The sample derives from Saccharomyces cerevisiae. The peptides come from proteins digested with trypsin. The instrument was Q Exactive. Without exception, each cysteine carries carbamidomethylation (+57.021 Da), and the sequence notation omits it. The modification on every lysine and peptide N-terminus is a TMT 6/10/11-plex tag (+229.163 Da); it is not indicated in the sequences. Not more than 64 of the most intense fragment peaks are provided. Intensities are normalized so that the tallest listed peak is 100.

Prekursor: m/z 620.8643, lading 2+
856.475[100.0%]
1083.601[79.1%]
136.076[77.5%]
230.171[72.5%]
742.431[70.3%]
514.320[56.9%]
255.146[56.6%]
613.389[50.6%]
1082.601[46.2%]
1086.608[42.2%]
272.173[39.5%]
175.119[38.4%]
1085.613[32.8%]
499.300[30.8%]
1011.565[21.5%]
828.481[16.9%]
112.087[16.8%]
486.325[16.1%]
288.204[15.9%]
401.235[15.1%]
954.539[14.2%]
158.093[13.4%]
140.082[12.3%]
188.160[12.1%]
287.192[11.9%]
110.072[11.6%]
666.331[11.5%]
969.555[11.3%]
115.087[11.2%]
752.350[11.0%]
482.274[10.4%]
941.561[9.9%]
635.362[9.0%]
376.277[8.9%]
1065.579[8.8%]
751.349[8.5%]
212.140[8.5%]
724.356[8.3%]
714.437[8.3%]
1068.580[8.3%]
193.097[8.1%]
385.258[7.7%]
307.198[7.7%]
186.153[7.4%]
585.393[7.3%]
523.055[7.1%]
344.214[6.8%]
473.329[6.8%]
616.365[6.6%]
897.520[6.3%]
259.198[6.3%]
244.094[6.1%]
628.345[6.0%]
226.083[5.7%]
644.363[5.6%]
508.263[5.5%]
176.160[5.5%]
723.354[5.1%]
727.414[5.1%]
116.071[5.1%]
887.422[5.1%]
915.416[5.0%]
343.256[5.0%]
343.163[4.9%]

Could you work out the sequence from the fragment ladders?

Precursor: m/z 620.8643; charge: 2+; neutral mass: 1239.714 Da.

y series | from C-terminus | start H2O + H+ (19.018):
y1 175.119: +156.101 = R
y2 272.173: +97.054 = P
y3 385.258: +113.085 = L/I
y4 499.300: +114.042 = N
y5 628.345: +129.045 = E
y6 727.414: +99.069 = V
y8 897.520: +170.106 = a gap, perhaps A + V, or G + L/I
y9 954.539: +57.019 = G
From the end of the y ladder to the whole peptide (MH+): 286.18 = G with the terminal +229.16

The b series is read from the N-terminus and starts from a proton (1.007):
b1 287.192: +286.185 = G with the terminal +229.16
b2 344.214: +57.022 = G
b3 401.235: +57.021 = G
b4 514.320: +113.085 = L/I
b5 613.389: +99.069 = V
b6 742.431: +129.042 = E
b7 856.475: +114.044 = N
b8 969.555: +113.080 = L/I
Remaining mass between the last b ion and MH+ - H2O: 253.16 = a gap, perhaps P + R

Peptide: GGGLVENIPR | calculated mass: 1239.714 Da. The steps do not tell L from I, so the letters chosen there are not shown by the ladders.

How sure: 99%
Interpreted peaks: b7 856.48 | tag ion 230.17 | b6 742.43 | b4 514.32 | y2-NH3 255.15 | b5 613.39 | y2 272.17 | y1 175.12 | y4 499.30 | a7 828.48 | immonium R-NH3 112.09 | a4 486.33 | b3 401.24 | y9 954.54 | y1-NH3 158.09 | b1 287.19 | b8 969.56 | y4-NH3 482.27 | a8 941.56 | a6 714.44 | y3 385.26 | a5 585.39 | b2 344.21 | y8 897.52 | a1 259.20 | internal-EN 244.09 | y5 628.35 | internal-EN-H2O 226.08 | y6 727.41 | internal-VEN 343.16